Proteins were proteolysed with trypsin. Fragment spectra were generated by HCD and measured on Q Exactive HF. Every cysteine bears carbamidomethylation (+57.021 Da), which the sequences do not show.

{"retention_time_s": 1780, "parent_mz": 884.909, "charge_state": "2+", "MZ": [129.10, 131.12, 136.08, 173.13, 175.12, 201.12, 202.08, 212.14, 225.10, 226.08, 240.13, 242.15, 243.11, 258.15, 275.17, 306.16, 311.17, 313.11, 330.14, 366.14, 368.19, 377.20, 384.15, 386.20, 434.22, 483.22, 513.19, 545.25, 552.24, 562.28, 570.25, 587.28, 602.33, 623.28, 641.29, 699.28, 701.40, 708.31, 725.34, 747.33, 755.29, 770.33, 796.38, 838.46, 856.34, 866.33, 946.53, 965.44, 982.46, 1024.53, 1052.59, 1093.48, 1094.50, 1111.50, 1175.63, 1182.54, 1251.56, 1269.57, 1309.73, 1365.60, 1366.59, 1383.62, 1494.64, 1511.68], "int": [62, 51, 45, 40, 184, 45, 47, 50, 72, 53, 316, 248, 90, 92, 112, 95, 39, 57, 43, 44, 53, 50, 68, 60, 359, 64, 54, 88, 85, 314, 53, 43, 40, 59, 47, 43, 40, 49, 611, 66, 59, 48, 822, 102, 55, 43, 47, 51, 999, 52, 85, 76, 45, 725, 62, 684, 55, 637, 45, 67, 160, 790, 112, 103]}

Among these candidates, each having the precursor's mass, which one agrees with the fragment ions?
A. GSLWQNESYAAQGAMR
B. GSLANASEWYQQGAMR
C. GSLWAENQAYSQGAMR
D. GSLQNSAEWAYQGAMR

Option D. The number of matched b and y ions is 7 for A, 7 for B, 7 for C and 16 for D.

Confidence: 0.99
Labelled peaks: 136.08: imm(Y); 173.13: SL-CO internal; 175.12: y1; 201.12: SL internal; 202.08: NS internal; 240.13: b3-H2O; 242.15: LQ internal; 243.11: QN internal; 258.15: b3; 306.16: y2; 330.14: QNS internal; 368.19: b4-H2O; 377.20: y3; 386.20: b4; 434.22: y4; 483.22: b5-NH3; 545.25: y5-NH3; 562.28: y5; 587.28: b6; 641.29: b7-NH3; 725.34: y6; 747.33: y13-H2O^2+; 770.33: b8-NH3; 796.38: y7; 965.44: y8-NH3; 982.46: y8; 1111.50: y9; 1182.54: y10; 1251.56: y11-H2O; 1269.57: y11; 1365.60: y12-H2O; 1366.59: y12-NH3; 1383.62: y12; 1494.64: y13-NH3; 1511.68: y13